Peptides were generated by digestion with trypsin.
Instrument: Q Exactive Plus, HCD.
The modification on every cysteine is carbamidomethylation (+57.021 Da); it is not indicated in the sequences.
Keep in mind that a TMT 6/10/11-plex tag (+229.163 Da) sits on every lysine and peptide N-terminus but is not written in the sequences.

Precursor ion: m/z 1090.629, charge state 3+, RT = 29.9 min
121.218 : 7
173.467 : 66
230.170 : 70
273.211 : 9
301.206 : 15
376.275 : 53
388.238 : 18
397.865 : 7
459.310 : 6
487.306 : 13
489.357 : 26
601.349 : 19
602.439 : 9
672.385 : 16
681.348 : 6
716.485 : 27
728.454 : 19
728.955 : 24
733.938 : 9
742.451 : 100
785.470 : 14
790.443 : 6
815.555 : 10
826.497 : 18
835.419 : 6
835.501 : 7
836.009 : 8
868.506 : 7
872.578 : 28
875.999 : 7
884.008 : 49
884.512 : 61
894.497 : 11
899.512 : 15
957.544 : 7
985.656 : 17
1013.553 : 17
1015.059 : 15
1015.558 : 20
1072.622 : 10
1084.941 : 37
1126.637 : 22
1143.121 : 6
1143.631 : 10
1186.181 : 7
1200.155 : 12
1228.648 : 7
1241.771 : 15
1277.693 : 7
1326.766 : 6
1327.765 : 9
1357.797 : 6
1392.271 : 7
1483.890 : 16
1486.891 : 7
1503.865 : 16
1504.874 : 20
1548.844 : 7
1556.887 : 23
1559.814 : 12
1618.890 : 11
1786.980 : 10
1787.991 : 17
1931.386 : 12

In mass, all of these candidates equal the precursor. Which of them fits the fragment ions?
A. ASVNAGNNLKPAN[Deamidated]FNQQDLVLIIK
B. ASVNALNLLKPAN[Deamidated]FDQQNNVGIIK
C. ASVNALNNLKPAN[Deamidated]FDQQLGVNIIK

C. Tally of matched b and y ions: 10 for A, 13 for B and 30 for C.

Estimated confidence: very high, 99%
Fragment matches:
y1: 376.275
y2: 489.357
y3: 602.439
y4: 716.485
y5: 815.555
y6: 872.578
y7: 985.656
y9: 1241.771
y11: 1503.865
y12: 1618.890
y14: 1786.980
y15(2+): 1072.622
y17(2+): 1186.181
b1: 301.206
b2: 388.238
b3: 487.306
b4: 601.349
b5: 672.385
b6: 785.470
b7: 899.512
b8: 1013.553
b9: 1126.637
b10: 1483.890
b10(2+): 742.451
b12(2+): 826.497
b13(2+): 884.008
b14(2+): 957.544
b15(2+): 1015.059
b17(2+): 1143.121
b20(2+): 1277.693
y20-NH3(2+): 1326.766
b10-NH3(2+): 733.938
a1: 273.211
a3: 459.310
p-NH3(3+): 1084.941
tag ion: 230.170
b13(2+) M+1: 884.512
b15(2+) M+1: 1015.558
b17(2+) M+1: 1143.631
y11 M+1: 1504.874
y14 M+1: 1787.991